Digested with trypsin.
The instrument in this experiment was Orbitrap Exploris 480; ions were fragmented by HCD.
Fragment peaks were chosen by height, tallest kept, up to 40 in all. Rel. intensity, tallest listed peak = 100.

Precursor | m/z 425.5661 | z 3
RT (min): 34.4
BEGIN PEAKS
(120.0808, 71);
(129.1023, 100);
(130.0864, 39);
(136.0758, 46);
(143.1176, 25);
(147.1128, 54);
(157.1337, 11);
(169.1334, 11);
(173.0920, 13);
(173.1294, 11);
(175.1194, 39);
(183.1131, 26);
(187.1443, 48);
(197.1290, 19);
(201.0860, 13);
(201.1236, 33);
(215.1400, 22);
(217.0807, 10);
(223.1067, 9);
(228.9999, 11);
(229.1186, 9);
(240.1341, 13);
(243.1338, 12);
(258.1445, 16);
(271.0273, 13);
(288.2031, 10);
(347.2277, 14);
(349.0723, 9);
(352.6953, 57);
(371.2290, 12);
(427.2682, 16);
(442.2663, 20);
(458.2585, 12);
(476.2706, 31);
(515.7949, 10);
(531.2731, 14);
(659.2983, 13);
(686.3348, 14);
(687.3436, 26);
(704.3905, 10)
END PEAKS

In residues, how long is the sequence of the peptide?
It contains 11 residues.

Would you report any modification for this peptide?
No, none.

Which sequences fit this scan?
KELAEDIESLK (very high)

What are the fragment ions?
y1-H2O 129.10; y1-NH3 130.09; y1 147.11; b2-H2O 240.13; b2 258.14; y3 347.23; y6++ 352.70; b3 371.23; b4 442.27; y4-H2O 458.26; y4 476.27; b6 686.33

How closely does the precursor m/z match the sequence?
Calculated m/z 425.5661 implies an error of -0.1 ppm.

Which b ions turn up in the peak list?
b2, b3, b4 and b6.

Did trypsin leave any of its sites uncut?
Count: 1. Location: after K1.